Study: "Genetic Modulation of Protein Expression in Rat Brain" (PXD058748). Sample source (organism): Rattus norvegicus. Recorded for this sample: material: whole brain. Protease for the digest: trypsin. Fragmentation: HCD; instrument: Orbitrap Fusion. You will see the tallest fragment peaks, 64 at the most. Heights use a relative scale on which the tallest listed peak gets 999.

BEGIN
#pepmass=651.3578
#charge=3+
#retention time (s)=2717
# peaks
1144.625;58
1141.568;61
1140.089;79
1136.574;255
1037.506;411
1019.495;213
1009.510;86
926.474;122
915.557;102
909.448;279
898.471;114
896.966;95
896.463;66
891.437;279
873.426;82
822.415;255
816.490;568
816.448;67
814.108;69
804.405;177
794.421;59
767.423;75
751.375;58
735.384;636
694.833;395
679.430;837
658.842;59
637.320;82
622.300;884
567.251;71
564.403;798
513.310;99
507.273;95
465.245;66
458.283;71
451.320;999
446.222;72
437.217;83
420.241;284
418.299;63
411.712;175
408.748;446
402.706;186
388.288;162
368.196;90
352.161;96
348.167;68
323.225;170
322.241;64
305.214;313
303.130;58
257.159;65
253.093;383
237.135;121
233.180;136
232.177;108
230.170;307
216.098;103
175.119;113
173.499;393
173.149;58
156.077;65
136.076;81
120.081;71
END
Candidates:
  [TMTpro]-DSDLSSQVHDLK[TMTpro] (99%)
Mods: a TMTpro tag on the N-terminus and a TMTpro tag on K12; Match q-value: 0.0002; Measured neutral mass: 1951.052 Da; Residues the ladder does not order: none
Assigned peaks: internal SQ = 216.10, internal VH = 237.14, internal HD = 253.09, internal SSQ = 303.13, tag ion = 305.21, internal VHD = 352.16, y4++ = 408.75, b1 = 420.24, y1 = 451.32, y5++ = 458.28, internal VHDL = 465.25, b2 = 507.27, y6-H2O++ = 513.31, y2 = 564.40, b3 = 622.30, b9++ = 637.32, y3 = 679.43, b10++ = 694.83, b4 = 735.38, b11++ = 751.38, a5 = 794.42, b5-H2O = 804.41, y4 = 816.49, b5 = 822.42, b6-H2O = 891.44, b6 = 909.45, y5 = 915.56, a7 = 1009.51, b7-H2O = 1019.50, b7 = 1037.51, b8 = 1136.57